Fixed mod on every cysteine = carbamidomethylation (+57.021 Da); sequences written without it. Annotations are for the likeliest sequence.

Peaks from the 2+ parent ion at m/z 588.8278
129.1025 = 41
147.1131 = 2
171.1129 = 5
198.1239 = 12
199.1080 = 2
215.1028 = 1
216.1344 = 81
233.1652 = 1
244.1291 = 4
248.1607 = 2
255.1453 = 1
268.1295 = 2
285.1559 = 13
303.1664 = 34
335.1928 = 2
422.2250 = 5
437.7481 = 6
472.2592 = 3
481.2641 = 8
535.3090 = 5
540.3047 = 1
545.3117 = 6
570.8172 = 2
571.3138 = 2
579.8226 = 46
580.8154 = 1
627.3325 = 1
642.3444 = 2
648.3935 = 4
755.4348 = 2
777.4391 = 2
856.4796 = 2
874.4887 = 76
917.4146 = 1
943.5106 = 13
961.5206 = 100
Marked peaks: 129.1025 = y1-H2O, 147.1131 = y1, 198.1239 = b2-H2O, 199.1080 = b2-NH3, 216.1344 = b2, 248.1607 = y2, 285.1559 = b3-H2O, 303.1664 = b3, 335.1928 = y3, 422.2250 = y4, 437.7481 = y8²⁺, 472.2592 = y9-H2O²⁺, 481.2641 = y9²⁺, 535.3090 = y5, 540.3047 = internal-PEILS, 545.3117 = y10²⁺, 579.8226 = prec-H2O²⁺, 627.3325 = internal-PEILSS, 642.3444 = b6, 648.3935 = y6, 755.4348 = b7, 777.4391 = y7, 856.4796 = y8-H2O, 874.4887 = y8, 943.5106 = y9-H2O, 961.5206 = y9
Top candidate: SKSPEILSSTK
Conf.: firm, 99%
Theoretical neutral mass: 1175.6398 Da | Mass error: +1.1 ppm | Matched intensity: 96% | Bond coverage: 10 of 10

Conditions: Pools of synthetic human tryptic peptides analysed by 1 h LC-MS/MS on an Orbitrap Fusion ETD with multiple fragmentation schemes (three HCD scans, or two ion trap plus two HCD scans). The sample: run type: standard. Acquired with HCD fragmentation. Sample: chemically synthesised peptides.